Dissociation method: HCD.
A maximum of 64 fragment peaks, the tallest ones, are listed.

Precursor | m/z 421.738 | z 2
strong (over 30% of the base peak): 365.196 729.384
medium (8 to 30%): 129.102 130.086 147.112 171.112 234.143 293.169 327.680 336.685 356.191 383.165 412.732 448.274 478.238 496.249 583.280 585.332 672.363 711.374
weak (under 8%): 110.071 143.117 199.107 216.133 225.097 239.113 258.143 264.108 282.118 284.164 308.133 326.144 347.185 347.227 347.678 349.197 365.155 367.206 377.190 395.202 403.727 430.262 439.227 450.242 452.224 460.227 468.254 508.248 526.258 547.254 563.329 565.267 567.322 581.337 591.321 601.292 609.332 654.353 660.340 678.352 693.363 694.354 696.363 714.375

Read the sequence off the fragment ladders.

The 2+ precursor at m/z 421.738 corresponds to a neutral mass of 841.461 Da.

y series, reading in from the C-terminus, initial value water plus a proton (19.018):
y1 147.112: +128.094 = K
y2 234.143: +87.031 = S
y3 347.227: +113.084 = L/I
y4 448.274: +101.047 = T
y5 585.332: +137.058 = H
y6 672.363: +87.031 = S
y7 729.384: +57.021 = G
Delta mass, final y ion to intact peptide (MH+): 113.08 = L/I

b ladder, starting at 1.007 for a proton, read from the N-terminus:
b2 171.112: +170.105 = maybe A + V, or G + L/I; order not shown
b3 258.143: +87.031 = S
b4 395.202: +137.059 = H
b5 496.249: +101.047 = T
b6 609.332: +113.083 = L/I
b7 696.363: +87.031 = S
Last b ion to MH+ minus water: 128.10 = K

Spectrum assigned to IGSHTISK (calc. 841.466 Da). Caveat: nothing in these steps tells L from I.

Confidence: secure
Fragment ions:
729.384	y7
365.196	y7++
672.363	y6
412.732	precursor-H2O++
478.238	b5-H2O
234.143	y2
496.249	b5
336.685	y6++
448.274	y4
711.374	y7-H2O
129.102	y1-H2O
585.332	y5
171.112	b2
327.680	y6-H2O++
147.112	y1
356.191	y7-H2O++
383.165	int(GSHT)
293.169	y5++
130.086	y1-NH3
591.321	b6-H2O
216.133	y2-H2O
678.352	b7-H2O
696.363	b7
225.097	int(SH)
609.332	b6
347.227	y3
110.071	imm. H
282.118	int(GSH)
468.254	a5
143.117	a2
395.202	b4
567.322	y5-H2O
367.206	a4
654.353	y6-H2O
239.113	int(HT)
284.164	y5-H2O++
439.227	int(SHTI)
326.144	int(SHT)
258.143	b3
581.337	a6
264.108	int(GSH-H2O)
308.133	int(SHT-H2O)
377.190	b4-H2O
430.262	y4-H2O